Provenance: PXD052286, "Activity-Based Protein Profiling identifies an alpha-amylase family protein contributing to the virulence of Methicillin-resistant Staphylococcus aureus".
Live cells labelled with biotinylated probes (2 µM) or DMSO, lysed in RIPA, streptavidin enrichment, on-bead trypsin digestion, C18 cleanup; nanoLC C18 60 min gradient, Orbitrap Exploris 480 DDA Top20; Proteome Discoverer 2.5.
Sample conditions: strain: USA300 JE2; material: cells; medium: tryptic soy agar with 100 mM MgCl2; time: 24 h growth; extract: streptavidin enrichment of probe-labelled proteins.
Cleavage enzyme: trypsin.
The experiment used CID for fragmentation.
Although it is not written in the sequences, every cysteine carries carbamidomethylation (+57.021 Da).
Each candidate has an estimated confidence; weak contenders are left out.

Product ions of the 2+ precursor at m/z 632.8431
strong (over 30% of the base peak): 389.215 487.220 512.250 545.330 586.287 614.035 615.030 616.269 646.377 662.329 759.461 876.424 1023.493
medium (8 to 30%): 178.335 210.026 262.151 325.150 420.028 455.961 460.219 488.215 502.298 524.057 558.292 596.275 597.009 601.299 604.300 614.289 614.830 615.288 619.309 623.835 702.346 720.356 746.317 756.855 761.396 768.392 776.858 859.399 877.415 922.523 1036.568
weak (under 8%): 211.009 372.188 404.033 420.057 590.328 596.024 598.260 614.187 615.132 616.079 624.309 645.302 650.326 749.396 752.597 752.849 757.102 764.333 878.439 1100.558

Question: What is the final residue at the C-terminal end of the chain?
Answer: Lysine, K.

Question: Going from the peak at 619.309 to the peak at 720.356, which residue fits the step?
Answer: The match is threonine (T): gap 101.047, residue mass 101.048.

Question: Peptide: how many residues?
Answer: The peptide has 11 residues.

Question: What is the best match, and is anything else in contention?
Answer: EVNYLTGEVLK - high

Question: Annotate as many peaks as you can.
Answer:
325.150 → b3-H2O
488.215 → b4-H2O
545.330 → y5
601.299 → b5-H2O
619.309 → b5
623.835 → parent-H2O++
646.377 → y6
702.346 → b6-H2O
720.356 → b6
759.461 → y7
922.523 → y8
1036.568 → y9
1100.558 → b10-H2O

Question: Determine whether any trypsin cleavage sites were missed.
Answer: There are none.